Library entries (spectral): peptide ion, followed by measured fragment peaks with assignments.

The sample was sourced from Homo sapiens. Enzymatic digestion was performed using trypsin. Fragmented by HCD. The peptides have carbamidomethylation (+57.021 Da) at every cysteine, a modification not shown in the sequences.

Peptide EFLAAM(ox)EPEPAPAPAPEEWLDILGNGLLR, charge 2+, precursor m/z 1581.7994
141.102|8 <internal PA-CO>
169.096|16 <internal PA>
175.118|14 <y1+>
199.107|6 <internal EP-CO>
219.079|15 <internal AM(ox)>
227.101|27 <internal EP>
249.123|9 <a2+>
259.073|9 <internal M(ox)E-H2O>
259.106|4 <b2-H2O+>
266.149|7 <internal PAP>
277.084|28 <internal M(ox)E>
277.116|21 <b2+>
288.201|8 <y2+>
290.115|9 <internal AAM(ox)>
298.138|7 <internal EPA>
309.191|6
324.153|11 <internal PEP>
332.196|5 <internal FLA>
337.185|25 <internal PAPA>
338.133|7 <internal EPE-H2O>
348.120|24 <internal AM(ox)E>
356.144|5 <internal EPE>
367.195|4
372.190|21 <b3-H2O+>
374.136|9 <internal M(ox)EP>
377.181|6
390.200|16 <b3+>
395.190|33 <internal PEPA>
403.199|9 <internal LAAM(ox)>
416.215|5
419.158|23 <internal AAM(ox)E>
419.190|7
443.226|19 <b4-H2O+>
458.306|15 <y4+>
461.237|10 <b4+>
485.167|5
487.253|5
503.178|11 <internal M(ox)EPE>
504.279|6 <a5+>
505.275|8 <internal PAPAPA>
506.223|8
514.262|22 <b5-H2O+>
516.212|7
524.234|6 <internal PAPEE>
532.241|9
532.275|16 <b5+>
535.286|8
558.290|6
563.279|12 <internal PEPAPA>
566.226|5
572.349|6 <y5+>
574.216|8
615.312|11 <b6-CH4SO+>
629.369|38 <y6+>
651.317|7 <a6+>
661.295|13 <b6-H2O+>
679.310|14 <b6+>
692.324|5
695.274|5
716.360|4
731.368|8
742.454|27 <y7+>
744.354|9 <b7-CH4SO+>
758.337|5
770.336|5 <internal PEEWLD>
790.345|8 <b7-H2O+>
808.350|15 <b7+>
812.938|7 <y14++>
839.358|5
855.535|71 <y8+>
896.983|4 <y16++>
897.474|11
938.428|6
970.457|4
970.563|26 <y9+>
981.021|10 <y18++>
981.524|15 <y18++ isotope>
1034.459|7
1065.073|9 <y20++>
1065.564|14
1083.643|16 <y10+>
1138.547|6
1147.149|6
1169.113|6 <y22-H2O++>
1178.136|5
1202.548|7
1269.727|20 <y11+>
1398.767|17 <y12+>
1399.791|6
1490.981|4
1575.803|5
1624.858|65 <y14+>
1695.917|8
1775.934|10 <y16-NH3+>
1792.947|92 <y16+>
1863.971|10 <y17+>
1943.055|5
1944.010|12 <y18-NH3+>
1945.061|6
1961.037|100 <y18+>
Match confidence: confident, 99%

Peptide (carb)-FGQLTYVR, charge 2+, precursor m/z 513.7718
180.166|7
183.188|3
186.087|8 <internal GQ>
191.081|29 <b1+>
197.128|6 <internal LT-H2O>
205.097|15
211.143|2
214.155|2
215.137|2 <internal LT>
222.123|10
226.118|5
231.076|3
239.217|13
248.102|12 <b2+>
254.149|3
257.162|4 <y2-NH3+>
265.130|9
266.200|2
274.187|10 <y2+>
288.229|4
299.172|3 <internal GQL>
305.160|3
313.231|2
333.155|27
359.135|5 <b3-NH3+>
364.241|2
372.706|4
376.160|10 <b3+>
381.217|14 <y6-H2O++>
382.206|2
382.251|2
385.253|4
385.755|9
400.263|7
401.219|4
414.281|2
437.249|24 <y3+>
472.299|13
472.794|5
474.279|25
474.330|2
477.333|3
483.266|3
483.761|2
483.881|10
485.290|2
486.281|14
486.731|2
488.287|4
489.249|3 <b4+>
492.827|6
493.795|7
494.303|7
494.831|67
495.323|40
498.364|7
501.298|2
519.290|4
538.297|70 <y4+>
552.291|2
560.476|2
567.817|17
572.281|1 <b5-H2O+>
573.377|6
574.382|6
606.410|4
633.375|8 <y5-H2O+>
651.381|79 <y5+>
655.329|3
668.446|3
673.450|3
674.404|2
674.514|10
690.457|4
695.430|13
709.417|6
716.437|4
738.389|7
759.605|6
762.413|7 <y6-NH3+>
769.498|5
770.502|17
779.440|16 <y6+>
787.599|10
801.433|3
802.390|9
804.497|6
805.479|3
818.444|4 <y7-H2O+>
819.435|24 <y7-NH3+>
836.460|100 <y7+>
841.469|3
862.519|4
863.491|3
866.457|2
881.575|7
882.559|10
885.497|2
930.457|3
987.596|5
Match confidence: confident, 99%

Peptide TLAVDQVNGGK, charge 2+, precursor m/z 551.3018
129.104|2 <y1-H2O+>
133.485|2
143.119|8
145.584|2
148.341|2
158.560|2
168.534|2
169.135|2
187.146|100 <a2+>
197.129|3 <b2-H2O+>
205.027|2
206.923|3
215.141|45 <b2+>
244.093|4 <internal DQ>
261.158|5 <y3+>
263.407|3
286.178|19 <b3+>
301.381|3
339.413|3
358.179|4 <y4-NH3+>
375.202|14 <y4+>
414.197|5
420.300|3
474.271|7 <y5+>
492.020|3
585.302|4 <y6-NH3+>
602.333|7 <y6+>
666.283|4
717.359|39 <y7+>
733.101|4
778.174|4
816.423|16 <y8+>
822.956|4
887.465|54 <y9+>
905.501|4
Match confidence: confident, 99%

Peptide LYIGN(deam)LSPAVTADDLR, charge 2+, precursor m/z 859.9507
143.118|7
144.623|5
158.647|5
169.096|5 <internal PA>
175.119|7 <y1+>
185.125|5
249.098|8
249.158|44 <a2+>
261.126|7
261.772|6
277.154|67 <b2+>
286.141|9 <internal IGN(deam)>
288.202|41 <y2+>
378.165|8
399.223|7 <internal IGN(deam)L>
460.298|52
465.340|8
571.132|8
633.792|7
690.345|31 <y6+>
907.737|8
957.497|88 <y9+>
1044.531|100 <y10+>
1157.611|15 <y11+>
1272.656|12 <y12+>
1329.654|52 <y13+>
1416.267|9
1442.752|12 <y14+>
Match confidence: confident, 99%